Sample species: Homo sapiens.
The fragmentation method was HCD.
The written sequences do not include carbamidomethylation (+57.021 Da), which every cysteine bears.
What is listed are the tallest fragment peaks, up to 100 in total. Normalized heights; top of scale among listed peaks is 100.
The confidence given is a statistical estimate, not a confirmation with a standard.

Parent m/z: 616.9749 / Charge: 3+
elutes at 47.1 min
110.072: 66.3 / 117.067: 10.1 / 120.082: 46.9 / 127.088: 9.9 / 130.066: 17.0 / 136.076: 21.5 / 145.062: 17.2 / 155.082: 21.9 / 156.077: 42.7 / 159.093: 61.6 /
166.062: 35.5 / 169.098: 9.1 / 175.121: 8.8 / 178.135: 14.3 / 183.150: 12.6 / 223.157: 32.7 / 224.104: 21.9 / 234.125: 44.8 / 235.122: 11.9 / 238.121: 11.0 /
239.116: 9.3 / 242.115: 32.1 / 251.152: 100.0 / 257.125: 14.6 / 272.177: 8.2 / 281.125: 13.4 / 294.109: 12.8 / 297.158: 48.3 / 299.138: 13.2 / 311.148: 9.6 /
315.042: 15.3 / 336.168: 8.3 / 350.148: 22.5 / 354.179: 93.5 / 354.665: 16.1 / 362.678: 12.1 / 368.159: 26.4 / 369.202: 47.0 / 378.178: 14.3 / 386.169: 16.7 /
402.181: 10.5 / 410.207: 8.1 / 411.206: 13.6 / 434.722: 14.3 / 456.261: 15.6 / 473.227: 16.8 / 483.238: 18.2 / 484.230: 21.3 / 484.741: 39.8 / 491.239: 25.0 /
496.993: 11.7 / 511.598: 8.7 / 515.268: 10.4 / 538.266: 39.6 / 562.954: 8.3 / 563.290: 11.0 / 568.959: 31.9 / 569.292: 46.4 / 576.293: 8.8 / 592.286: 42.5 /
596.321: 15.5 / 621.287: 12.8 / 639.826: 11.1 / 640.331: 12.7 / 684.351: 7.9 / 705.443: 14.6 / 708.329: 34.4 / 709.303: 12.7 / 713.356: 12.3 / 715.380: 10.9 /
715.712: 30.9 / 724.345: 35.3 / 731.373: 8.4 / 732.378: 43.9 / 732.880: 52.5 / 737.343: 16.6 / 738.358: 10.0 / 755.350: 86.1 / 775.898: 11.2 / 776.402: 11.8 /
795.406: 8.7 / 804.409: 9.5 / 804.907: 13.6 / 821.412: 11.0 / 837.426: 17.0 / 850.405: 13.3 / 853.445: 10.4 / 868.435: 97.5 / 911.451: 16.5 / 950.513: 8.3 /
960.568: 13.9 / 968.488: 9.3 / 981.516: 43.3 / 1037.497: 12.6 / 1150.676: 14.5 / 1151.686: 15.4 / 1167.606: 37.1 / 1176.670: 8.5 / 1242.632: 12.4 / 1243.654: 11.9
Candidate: SGPGSPAQWLLYTHPTH
ID confidence: confident, 99%
Modified residues: none
Molecular formula: C85H121N23O24
Cleavages seen: 13 of 16
Residues the ladder does not order: S1-G2, P6-Q8
Matched peaks: imm. H = 110.072 | a2 = 117.067 | internal GP-28 = 127.088 | imm. Y = 136.076 | b2 = 145.062 | internal GP = 155.082 | y1 = 156.077 | imm. W = 159.093 | internal PA = 169.098 | b3-18 = 224.104 | internal HP = 235.122 | y2-18 = 239.116 | b3 = 242.115 | y2 = 257.125 | b4-18 = 281.125 | internal PAQ = 297.158 | b4 = 299.138 | y3-18 = 336.168 | y3 = 354.179 | b5-18 = 368.159 | y6^2 = 378.178 | b5 = 386.169 | internal YTH = 402.181 | internal PGSPA = 410.207 | y7^2 = 434.722 | y4-18 = 473.227 | internal PAQW = 483.238 | y4 = 491.239 | internal LYTH = 515.268 | internal PGSPAQ = 538.266 | y15^3 = 568.959 | y15^3+i = 569.292 | y5 = 592.286 | internal PAQWL = 596.321 | y10-17^2 = 639.826 | y10-17^2+i = 640.331 | y12^2 = 732.378 | y12^2+i = 732.880 | y6-18 = 737.343 | y6 = 755.350 | y13^2 = 775.898 | y13^2+i = 776.402 | y14-18^2 = 795.406 | y14^2 = 804.409 | y14^2+i = 804.907 | y7 = 868.435 | y8 = 981.516 | y9 = 1167.606